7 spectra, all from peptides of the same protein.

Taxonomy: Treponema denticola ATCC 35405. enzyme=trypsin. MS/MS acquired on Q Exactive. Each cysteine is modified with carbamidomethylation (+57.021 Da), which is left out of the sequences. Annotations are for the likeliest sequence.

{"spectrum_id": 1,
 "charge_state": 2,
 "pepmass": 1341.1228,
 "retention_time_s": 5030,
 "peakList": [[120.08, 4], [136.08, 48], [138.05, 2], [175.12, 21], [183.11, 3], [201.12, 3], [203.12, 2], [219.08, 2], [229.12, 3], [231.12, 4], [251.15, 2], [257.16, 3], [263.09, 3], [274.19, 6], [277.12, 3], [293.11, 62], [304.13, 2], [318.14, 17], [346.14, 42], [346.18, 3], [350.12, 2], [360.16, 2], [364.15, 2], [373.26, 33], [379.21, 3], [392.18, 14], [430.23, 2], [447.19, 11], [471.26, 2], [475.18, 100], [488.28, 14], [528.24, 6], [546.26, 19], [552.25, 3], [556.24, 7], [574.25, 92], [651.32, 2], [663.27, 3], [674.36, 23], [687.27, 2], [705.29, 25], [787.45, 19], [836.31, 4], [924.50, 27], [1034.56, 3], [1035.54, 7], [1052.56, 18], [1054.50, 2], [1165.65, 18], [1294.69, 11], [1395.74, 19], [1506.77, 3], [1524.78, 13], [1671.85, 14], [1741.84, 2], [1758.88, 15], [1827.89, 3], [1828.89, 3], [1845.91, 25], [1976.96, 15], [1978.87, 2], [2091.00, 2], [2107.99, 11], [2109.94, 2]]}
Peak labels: 175.12 y1 +R, 274.19 y2 +V, 373.26 y3 +V, 488.28 y4 +D, 674.36 y5 +W, 787.45 y6 +L, 924.50 y7 +H, 1052.56 y8 +Q, 1165.65 y9 +I, 1294.69 y10 +E, 1395.74 y11 +T, 1524.78 y12 +E, 1671.85 y13 +F, 1758.88 y14 +S, 1845.91 y15 +S, 1976.96 y16 +M, 2107.99 y17 +M, 1054.50 y17(2+), 346.14 b3 +(-17.03)-QAY, 475.18 b4 +E, 574.25 b5 +V, 705.29 b6 +M, 257.16 y2-NH3, 471.26 y4-NH3, 1034.56 y8-H2O, 1035.54 y8-NH3, 1506.77 y12-H2O, 1741.84 y14-NH3, 1827.89 y15-H2O, 1828.89 y15-NH3, 556.24 b5-H2O, 318.14 a3, 447.19 a4, 546.26 a5, 201.12 int. EV-CO, 203.12 int. VM-CO, 219.08 int. MS, 229.12 int. EV, 231.12 int. VM, 251.15 int. HL, 263.09 int. MM, 277.12 int. FE, 293.11 int. YE, 350.12 int. MMS, 360.16 int. EVM, 364.15 int. AYE, 379.21 int. IQH, 392.18 int. YEV, 552.25 int. HLWD, 120.08 immonium F, 136.08 immonium Y
Sequences that fit:
- (-17.03)-QAYEVMMSSFETEIQHLWDVVR, probability 0.99

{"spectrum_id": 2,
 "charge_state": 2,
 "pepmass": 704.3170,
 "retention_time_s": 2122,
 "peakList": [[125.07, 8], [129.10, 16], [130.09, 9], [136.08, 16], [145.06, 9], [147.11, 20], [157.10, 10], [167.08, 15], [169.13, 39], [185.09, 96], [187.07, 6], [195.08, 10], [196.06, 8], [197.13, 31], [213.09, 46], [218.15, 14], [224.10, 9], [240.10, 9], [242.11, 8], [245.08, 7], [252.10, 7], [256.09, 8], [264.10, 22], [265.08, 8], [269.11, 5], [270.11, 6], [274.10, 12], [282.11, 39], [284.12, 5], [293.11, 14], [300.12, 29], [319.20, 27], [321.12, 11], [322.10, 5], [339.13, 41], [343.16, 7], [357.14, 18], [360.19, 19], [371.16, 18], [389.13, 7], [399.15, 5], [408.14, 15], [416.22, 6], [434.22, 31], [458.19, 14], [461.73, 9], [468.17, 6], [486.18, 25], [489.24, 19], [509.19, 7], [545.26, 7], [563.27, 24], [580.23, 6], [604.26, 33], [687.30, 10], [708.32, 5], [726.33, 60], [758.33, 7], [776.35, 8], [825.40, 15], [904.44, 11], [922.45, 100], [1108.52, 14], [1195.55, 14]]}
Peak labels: 147.11 y1 +K, 218.15 y2 +A, 319.20 y3 +T, 434.22 y4 +D, 563.27 y5 +E, 726.33 y6 +Y, 825.40 y7 +V, 922.45 y8 +P, 461.73 y8(2+), 1108.52 y10 +GE, 1195.55 y11 +S, 213.09 b2 +DP, 300.12 b3 +S, 357.14 b4 +G, 486.18 b5 +E, 129.10 y1-H2O, 130.09 y1-NH3, 416.22 y4-H2O, 545.26 y5-H2O, 708.32 y6-H2O, 904.44 y8-H2O, 195.08 b2-H2O, 282.11 b3-H2O, 339.13 b4-H2O, 468.17 b5-H2O, 185.09 a2, 458.19 a5, 145.06 int. SG, 169.13 int. PV-CO, 187.07 int. GE, 197.13 int. PV, 224.10 int. PSG-H2O, 242.11 int. PSG, 245.08 int. ED, 256.09 int. SGE-H2O, 274.10 int. SGE, 284.12 int. GEP, 293.11 int. YE, 360.19 int. PVY, 371.16 int. PSGE, 408.14 int. YED, 489.24 int. EPVY, 509.19 int. YEDT, 604.26 int. PVYED, 136.08 immonium Y
Sequences that fit:
- DPSGEPVYEDTAK, probability 0.99

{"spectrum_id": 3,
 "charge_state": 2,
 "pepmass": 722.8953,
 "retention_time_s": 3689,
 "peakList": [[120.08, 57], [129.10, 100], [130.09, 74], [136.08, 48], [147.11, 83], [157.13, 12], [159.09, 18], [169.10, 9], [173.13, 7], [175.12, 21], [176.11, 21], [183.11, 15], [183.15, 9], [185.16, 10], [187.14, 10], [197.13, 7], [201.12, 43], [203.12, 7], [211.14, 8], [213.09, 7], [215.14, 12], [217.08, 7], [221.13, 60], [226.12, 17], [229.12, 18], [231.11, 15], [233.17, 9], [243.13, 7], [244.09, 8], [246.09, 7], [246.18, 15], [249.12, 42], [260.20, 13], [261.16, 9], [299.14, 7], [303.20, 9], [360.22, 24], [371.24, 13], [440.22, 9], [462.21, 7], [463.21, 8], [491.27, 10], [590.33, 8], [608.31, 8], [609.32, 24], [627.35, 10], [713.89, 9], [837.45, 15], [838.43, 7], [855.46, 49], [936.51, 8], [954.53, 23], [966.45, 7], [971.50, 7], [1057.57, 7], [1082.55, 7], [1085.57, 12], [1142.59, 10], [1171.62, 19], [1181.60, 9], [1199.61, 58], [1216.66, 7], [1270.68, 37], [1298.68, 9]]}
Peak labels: 147.11 y1 +K, 246.18 y2 +V, 303.20 y3 +G, 360.22 y4 +G, 491.27 y5 +M, 590.33 y6 +V, 229.12 b2 +EV, 627.35 b5 +LER, 855.46 b7 +LD, 954.53 b8 +V, 1085.57 b9 +M, 1142.59 b10 +G, 1199.61 b11 +G, 1298.68 b12 +V, 129.10 y1-H2O, 130.09 y1-NH3, 837.45 b7-H2O, 838.43 b7-NH3, 936.51 b8-H2O, 1181.60 b11-H2O, 201.12 a2, 1057.57 a9, 1171.62 a11, 1270.68 a12, 713.89 prec-H2O(2+), 203.12 int. VM-CO, 215.14 int. LE-CO, 231.11 int. VM, 243.13 int. LE, 246.09 int. MGG
Sequences that fit:
- EVLERLDVMGGVK, probability 0.99

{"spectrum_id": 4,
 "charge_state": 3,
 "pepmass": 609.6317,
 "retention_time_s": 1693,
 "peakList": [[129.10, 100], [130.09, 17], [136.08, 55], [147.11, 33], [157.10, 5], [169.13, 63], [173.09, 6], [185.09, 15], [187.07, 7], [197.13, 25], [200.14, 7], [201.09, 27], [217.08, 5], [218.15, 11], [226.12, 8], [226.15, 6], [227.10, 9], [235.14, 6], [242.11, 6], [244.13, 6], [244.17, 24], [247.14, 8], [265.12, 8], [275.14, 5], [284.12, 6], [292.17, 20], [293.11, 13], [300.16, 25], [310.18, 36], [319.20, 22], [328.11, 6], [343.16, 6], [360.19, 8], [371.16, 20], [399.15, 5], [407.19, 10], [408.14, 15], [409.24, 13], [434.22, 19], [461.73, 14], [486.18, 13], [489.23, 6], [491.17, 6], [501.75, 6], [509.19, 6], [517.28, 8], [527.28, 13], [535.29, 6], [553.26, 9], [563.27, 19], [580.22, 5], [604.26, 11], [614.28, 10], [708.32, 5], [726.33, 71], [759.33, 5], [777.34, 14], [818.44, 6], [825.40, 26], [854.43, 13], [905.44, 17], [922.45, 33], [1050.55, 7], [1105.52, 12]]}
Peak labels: 147.11 y1 +K, 218.15 y2 +A, 319.20 y3 +T, 434.22 y4 +D, 563.27 y5 +E, 726.33 y6 +Y, 825.40 y7 +V, 922.45 y8 +P, 461.73 y8(2+), 292.17 b2 +KY, 535.29 b4 +KD, 360.19 b6(2+) +PS, 905.44 b8 +GE, 501.75 b9(2+) +P, 129.10 y1-H2O, 130.09 y1-NH3, 200.14 y2-H2O, 708.32 y6-H2O, 275.14 b2-NH3, 517.28 b4-H2O, 242.11 int. PSG, 284.12 int. GEP, 371.16 int. PSGE, 407.19 int. YKD, 408.14 int. YED, 489.23 int. EPVY, 509.19 int. YEDT, 604.26 int. PVYED, 136.08 immonium Y
Sequences that fit:
- KYKDPSGEPVYEDTAK, probability 0.99

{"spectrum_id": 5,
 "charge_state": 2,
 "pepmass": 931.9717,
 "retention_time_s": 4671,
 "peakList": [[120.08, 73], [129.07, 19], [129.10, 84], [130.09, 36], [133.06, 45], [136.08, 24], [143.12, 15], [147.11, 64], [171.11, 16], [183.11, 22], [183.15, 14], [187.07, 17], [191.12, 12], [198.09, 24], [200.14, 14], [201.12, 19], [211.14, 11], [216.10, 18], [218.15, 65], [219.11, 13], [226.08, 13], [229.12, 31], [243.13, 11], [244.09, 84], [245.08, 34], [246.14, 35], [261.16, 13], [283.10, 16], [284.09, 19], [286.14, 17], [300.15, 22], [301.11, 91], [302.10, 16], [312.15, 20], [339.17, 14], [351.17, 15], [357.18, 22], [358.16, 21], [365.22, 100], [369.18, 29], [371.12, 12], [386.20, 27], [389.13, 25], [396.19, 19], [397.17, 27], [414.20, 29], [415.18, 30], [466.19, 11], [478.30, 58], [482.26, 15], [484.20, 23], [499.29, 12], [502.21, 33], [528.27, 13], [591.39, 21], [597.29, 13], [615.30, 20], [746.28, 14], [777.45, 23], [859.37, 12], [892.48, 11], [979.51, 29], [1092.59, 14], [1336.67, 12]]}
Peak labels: 147.11 y1 +K, 218.15 y2 +A, 365.22 y3 +F, 478.30 y4 +I, 591.39 y5 +I, 777.45 y7 +GE, 892.48 y8 +D, 979.51 y9 +S, 1092.59 y10 +L, 1336.67 y12 +DE, 229.12 b2 +ID, 357.18 b3 +Q, 414.20 b4 +G, 129.10 y1-H2O, 130.09 y1-NH3, 200.14 y2-H2O, 339.17 b3-H2O, 396.19 b4-H2O, 397.17 b4-NH3, 201.12 a2, 386.20 a4, 284.09 int. DGE-H2O, 286.14 int. GLD, 300.15 int. GEI, 301.11 int. DQG, 302.10 int. DGE, 358.16 int. LDE, 389.13 int. SDGE, 415.18 int. GLDE, 120.08 immonium F
Sequences that fit:
- IDQGLDELSDGEIIFAK, probability 0.99

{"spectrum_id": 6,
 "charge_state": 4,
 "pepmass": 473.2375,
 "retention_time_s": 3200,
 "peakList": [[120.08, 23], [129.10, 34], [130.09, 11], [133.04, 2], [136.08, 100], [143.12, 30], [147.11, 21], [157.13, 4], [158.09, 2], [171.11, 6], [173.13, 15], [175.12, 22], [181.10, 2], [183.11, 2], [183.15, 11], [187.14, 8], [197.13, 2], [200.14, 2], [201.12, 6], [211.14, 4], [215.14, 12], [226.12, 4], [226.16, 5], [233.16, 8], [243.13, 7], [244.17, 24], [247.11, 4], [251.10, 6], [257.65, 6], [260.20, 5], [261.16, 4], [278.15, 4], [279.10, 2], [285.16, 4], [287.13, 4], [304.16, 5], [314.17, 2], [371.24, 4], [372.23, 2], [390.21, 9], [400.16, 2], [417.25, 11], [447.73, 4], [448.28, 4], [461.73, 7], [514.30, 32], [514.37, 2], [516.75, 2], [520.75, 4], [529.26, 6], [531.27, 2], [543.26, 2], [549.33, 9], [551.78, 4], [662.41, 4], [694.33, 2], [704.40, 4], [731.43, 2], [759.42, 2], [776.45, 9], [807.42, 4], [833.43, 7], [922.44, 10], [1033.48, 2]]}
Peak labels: 175.12 y1 +R, 304.16 y2 +E, 417.25 y3 +I, 514.30 y4 +P, 257.65 y4(2+), 531.27 b4, 807.42 b6 +LY, 922.44 b7 +D, 461.73 b7(2+), 543.26 b8(2+) +Y, 158.09 y1-NH3, 287.13 y2-NH3, 136.08 immonium Y
Sequences that fit:
- RMKDLYDYQYPIER, probability 0.99

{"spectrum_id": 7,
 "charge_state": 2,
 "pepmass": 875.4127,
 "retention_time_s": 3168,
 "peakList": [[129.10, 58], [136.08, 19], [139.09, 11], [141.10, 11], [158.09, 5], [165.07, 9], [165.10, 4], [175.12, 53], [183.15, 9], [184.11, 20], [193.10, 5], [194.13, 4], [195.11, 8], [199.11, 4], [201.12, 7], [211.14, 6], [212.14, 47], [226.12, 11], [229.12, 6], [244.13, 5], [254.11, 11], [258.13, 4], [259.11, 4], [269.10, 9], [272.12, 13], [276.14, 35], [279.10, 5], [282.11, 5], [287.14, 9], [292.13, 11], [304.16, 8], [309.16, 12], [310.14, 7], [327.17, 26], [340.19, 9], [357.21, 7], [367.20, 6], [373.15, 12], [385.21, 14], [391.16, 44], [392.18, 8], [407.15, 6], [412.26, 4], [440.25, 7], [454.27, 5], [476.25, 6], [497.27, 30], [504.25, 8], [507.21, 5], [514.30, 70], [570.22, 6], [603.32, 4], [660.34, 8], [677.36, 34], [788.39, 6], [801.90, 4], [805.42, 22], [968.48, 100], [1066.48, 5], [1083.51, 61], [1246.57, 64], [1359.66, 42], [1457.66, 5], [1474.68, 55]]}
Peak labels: 175.12 y1 +R, 304.16 y2 +E, 514.30 y4 +PI, 677.36 y5 +Y, 805.42 y6 +Q, 968.48 y7 +Y, 1083.51 y8 +D, 1246.57 y9 +Y, 1359.66 y10 +L, 1474.68 y11 +D, 801.90 y12(2+) +K, 276.14 b2 +M(+15.99)K, 391.16 b3 +D, 504.25 b4 +L, 158.09 y1-NH3, 287.14 y2-NH3, 497.27 y4-NH3, 660.34 y5-NH3, 788.39 y6-NH3, 1066.48 y8-NH3, 1457.66 y11-NH3, 212.14 b2-CH4SO, 258.13 b2-H2O, 259.11 b2-NH3, 327.17 b3-CH4SO, 373.15 b3-H2O, 440.25 b4-CH4SO, 603.32 b5-CH4SO, 476.25 a4, 183.15 int. PI-CO, 201.12 int. DL-CO, 211.14 int. PI, 229.12 int. DL, 244.13 int. KD, 279.10 int. YD, 292.13 int. YQ, 340.19 int. PIE, 357.21 int. KDL, 392.18 int. DLY, 407.15 int. DYQ, 507.21 int. DLYD, 570.22 int. YDYQ, 136.08 immonium Y
Sequences that fit:
- M(+15.99)KDLYDYQYPIER, probability 0.99

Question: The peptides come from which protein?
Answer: Cytoplasmic filament protein A (cfpA, Q73PF7).

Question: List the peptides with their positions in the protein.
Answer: EVLERLDVMGGVK (60-72), IDQGLDELSDGEIIFAK (256-272), QAYEVMMSSFETEIQHLWDVVR (403-424), KYKDPSGEPVYEDTAK (453-468), DPSGEPVYEDTAK (456-468), RMKDLYDYQYPIER (507-520), MKDLYDYQYPIER (508-520).

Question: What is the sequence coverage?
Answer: 12% coverage, from 82 of 682 residues.